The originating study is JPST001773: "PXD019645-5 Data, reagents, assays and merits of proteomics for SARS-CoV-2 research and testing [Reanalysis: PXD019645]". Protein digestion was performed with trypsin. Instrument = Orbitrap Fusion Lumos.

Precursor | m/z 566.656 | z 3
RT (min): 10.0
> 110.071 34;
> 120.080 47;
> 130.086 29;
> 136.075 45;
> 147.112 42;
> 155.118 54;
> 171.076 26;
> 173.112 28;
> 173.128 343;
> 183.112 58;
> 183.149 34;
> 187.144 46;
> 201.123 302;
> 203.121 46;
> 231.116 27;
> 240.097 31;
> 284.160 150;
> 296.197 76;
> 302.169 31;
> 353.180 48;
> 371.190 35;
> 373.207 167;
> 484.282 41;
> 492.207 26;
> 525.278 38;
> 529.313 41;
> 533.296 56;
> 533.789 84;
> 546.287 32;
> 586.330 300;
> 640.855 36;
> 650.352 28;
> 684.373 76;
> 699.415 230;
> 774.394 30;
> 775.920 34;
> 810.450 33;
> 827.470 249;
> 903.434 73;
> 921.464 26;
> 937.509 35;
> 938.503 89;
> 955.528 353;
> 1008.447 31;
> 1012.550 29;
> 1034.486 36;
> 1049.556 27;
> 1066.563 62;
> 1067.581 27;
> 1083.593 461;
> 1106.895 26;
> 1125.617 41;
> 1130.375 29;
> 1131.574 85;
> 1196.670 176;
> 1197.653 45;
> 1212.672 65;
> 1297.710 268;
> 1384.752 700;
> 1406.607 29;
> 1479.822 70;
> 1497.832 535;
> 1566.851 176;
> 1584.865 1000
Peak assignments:
147.112  y1+
373.207  y3+
529.313  y4+
586.330  y5+
699.415  y6+
827.470  y7+
955.528  y8+
1083.593  y9+
1196.670  y10+
1297.710  y11+
1384.752  y12+
1497.832  y13+
1584.865  y14+
201.123  b2+
130.086  y1-NH3+
810.450  y7-NH3+
938.503  y8-NH3+
1066.563  y9-NH3+
533.296  y9-H2O++
533.789  y9-NH3++
640.855  y11-NH3++
684.373  y12-NH3++
1479.822  y13-H2O+
1566.851  y14-H2O+
183.112  b2-H2O+
296.197  b3-H2O+
173.128  a2+
284.160  internal LST-H2O
302.169  internal LST
Peptide call: ISLSTLQQQLGRPEK (prob. 99%)
PTMs: none
Monoisotopic mass: 1696.9472 Da
Explained intensity: 82%
Backbone bonds with an ion: 13 of 14
Precursor neutral mass: 1696.946 Da
Residues whose order the peaks leave open: P13-E14